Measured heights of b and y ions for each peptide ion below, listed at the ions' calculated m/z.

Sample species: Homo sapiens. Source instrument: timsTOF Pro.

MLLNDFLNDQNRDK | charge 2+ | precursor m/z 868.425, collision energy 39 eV
358.216	89	b3+
472.259	41	b4+
587.286	23	b5+
660.342	81	y5+
775.369	55	y6+
889.412	93	y7+
1002.496	100	y8+

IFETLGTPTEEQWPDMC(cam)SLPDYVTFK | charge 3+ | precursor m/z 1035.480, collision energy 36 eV
491.250	88	b4+
604.334	88	b5+
615.297	76	y10++
661.356	51	b6+
762.403	47	b7+
786.857	92	y13++
869.440	75	y7+
879.897	80	y14++
943.926	84	y15++
1251.054	100	y21++

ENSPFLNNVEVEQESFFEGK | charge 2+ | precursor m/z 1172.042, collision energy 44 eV
714.346	56	y6+
971.447	73	y8+
1015.484	100	b9+
1100.490	46	y9+
1199.558	76	y10+
1328.600	41	y11+

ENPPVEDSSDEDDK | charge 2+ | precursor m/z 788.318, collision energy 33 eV
244.093	74	b2+
262.140	54	y2+
438.198	58	b4+
506.209	46	y4+
537.267	34	b5+
666.309	52	b6+
708.268	100	y6+
795.300	55	y7+
868.368	38	b8+
910.327	42	y8+
1039.370	44	y9+
1199.470	44	b11+
1235.491	19	y11+
1332.544	46	y12+

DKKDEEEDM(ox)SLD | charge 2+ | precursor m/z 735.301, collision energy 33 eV
334.161	39	y3+
481.196	22	y4+
487.251	26	b4+
596.223	55	y5+
616.294	54	b5+
745.336	68	b6+
874.379	100	b7+
983.351	8	y8+
989.406	47	b8+
1136.441	42	b9+
1223.473	63	b10+

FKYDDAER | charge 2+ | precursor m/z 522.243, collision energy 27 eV
375.199	24	y3+
439.234	17	b3+
490.226	31	y4+
605.253	40	y5+
740.325	12	b6+
768.316	100	y6+
896.411	10	y7+

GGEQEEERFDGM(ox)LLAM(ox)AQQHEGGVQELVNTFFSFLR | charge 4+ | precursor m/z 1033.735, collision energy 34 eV
288.203	86	y2+
435.271	53	y3+
522.303	100	y4+
669.372	39	y5+
800.430	33	y13++
816.440	20	y6+
839.872	76	b15++
917.488	33	y7+
1031.531	31	y8+
1130.599	30	y9+
1243.683	5	y10+

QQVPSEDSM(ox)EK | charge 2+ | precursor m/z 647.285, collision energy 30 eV
356.193	70	b3+
510.223	74	y4+
625.250	51	y5+
754.292	100	y6+
938.377	44	y8+